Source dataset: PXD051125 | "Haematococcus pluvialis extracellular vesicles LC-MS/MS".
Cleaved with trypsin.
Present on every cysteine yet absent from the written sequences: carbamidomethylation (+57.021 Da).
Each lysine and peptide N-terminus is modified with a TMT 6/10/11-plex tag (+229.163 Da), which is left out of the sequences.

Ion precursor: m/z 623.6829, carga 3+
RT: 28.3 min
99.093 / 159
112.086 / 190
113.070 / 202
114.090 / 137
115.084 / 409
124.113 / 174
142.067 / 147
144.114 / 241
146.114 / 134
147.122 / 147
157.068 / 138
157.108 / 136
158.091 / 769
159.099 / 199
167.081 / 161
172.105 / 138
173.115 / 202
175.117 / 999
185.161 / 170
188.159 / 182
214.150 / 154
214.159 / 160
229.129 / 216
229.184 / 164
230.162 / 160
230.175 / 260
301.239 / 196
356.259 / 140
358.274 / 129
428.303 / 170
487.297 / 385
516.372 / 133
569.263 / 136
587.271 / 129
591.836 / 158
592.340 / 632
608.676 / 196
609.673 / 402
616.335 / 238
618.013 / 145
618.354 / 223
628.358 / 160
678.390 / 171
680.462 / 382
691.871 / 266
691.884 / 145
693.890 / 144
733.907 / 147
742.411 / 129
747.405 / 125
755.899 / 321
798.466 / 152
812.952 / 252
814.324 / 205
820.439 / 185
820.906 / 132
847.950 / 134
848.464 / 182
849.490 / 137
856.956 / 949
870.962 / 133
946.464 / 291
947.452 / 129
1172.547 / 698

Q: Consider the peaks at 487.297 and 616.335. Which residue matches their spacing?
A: Difference 129.038, in line with glutamate (E) (residue mass 129.043).

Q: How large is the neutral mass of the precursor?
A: The expression (m/z − 1.00728) × 3 evaluates to 1868.027 Da.

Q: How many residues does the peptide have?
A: 15 residues.

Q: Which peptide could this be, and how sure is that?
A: {"VVLRPEGSDAEQLAR": "firm"}

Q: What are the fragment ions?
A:
112.086  immonium R-NH3
157.108  y1-H2O
158.091  y1-NH3
175.117  y1
229.129  y2-NH3
301.239  a1
428.303  b2
487.297  y4
591.836  b9++
616.335  y5
680.462  b4-NH3
691.871  b11++
755.899  b12++
1172.547  y11